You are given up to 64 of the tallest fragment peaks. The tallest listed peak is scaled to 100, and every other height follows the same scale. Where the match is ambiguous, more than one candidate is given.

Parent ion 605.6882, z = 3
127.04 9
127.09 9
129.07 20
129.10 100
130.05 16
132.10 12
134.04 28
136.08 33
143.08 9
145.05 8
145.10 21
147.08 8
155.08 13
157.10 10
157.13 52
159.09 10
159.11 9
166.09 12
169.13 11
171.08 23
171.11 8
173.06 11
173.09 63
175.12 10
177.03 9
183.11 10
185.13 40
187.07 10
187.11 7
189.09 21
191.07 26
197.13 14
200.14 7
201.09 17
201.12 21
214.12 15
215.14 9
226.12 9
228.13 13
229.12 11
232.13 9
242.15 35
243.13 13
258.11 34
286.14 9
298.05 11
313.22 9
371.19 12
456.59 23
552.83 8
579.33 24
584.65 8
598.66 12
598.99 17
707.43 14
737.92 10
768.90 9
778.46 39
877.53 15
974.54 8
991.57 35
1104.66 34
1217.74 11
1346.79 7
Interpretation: IAGVGAEILNVAKGIRSF - 99%
Molecular formula: C82H139N23O23; Bond coverage: 12 of 17; Protein: Collagen alpha-1(XVIII) chain (COL18A1, P39060); Measured neutral mass: 1814.043 Da; Residues the ladder does not order: I1-A2, G5-A6, G14-S17
Matched peaks:
y1: 166.09
y5: 579.33
y6: 707.43
y7: 778.46
y8: 877.53
y9: 991.57
y10: 1104.66
y10^2: 552.83
y11: 1217.74
y12: 1346.79
y14^2: 737.92
b2: 185.13
b3: 242.15
y9-NH3: 974.54
a2: 157.13
int. GVG: 214.12
int. AGV: 228.13
int. GAE: 258.11
int. GAEI: 371.19

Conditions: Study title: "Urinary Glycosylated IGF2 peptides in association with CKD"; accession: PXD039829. The sample was sourced from Homo sapiens. Experimental condition: material: urine; method: CE-MS/MS, Orbitrap Velos, positive mode, HCD. Proteolytic digestion was not part of the sample preparation.